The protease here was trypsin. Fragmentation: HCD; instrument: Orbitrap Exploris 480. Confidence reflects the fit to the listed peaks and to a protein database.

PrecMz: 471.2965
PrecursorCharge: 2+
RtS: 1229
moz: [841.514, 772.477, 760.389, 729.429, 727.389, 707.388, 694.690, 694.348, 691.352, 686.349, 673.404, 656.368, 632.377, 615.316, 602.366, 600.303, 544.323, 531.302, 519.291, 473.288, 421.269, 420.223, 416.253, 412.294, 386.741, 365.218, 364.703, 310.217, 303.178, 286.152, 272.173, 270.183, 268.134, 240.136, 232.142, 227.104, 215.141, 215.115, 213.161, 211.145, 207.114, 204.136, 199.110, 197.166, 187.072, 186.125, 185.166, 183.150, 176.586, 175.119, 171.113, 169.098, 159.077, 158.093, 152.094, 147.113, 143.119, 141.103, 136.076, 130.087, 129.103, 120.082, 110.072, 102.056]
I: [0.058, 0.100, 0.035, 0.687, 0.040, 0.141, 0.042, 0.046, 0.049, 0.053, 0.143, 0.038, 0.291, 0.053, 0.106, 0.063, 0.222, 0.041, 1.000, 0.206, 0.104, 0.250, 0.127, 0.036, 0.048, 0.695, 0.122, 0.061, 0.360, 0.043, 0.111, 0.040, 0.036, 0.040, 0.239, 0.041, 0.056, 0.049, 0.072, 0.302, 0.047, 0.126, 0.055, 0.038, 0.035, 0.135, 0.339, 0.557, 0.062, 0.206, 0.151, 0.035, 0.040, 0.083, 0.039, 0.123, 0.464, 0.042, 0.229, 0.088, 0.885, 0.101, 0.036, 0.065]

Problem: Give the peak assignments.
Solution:
158.093 → y1-NH3
175.119 → y1
185.166 → a2
213.161 → b2
310.217 → b3
365.218 → y7²⁺
420.223 → y4
519.291 → y5
632.377 → y6
729.429 → y7

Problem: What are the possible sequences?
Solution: LVPIVSSAR
Match probability: 99%

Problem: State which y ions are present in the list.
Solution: y1, y4, y5, y6 and y7.

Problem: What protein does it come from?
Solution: Nitronate monooxygenase (C3Y92_12785, A0A4P6HN50, Solidesulfovibrio carbinolicus), residues 132 to 140.

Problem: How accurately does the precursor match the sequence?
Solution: The mass error is +8.4 ppm, as the calculated m/z is 471.2926.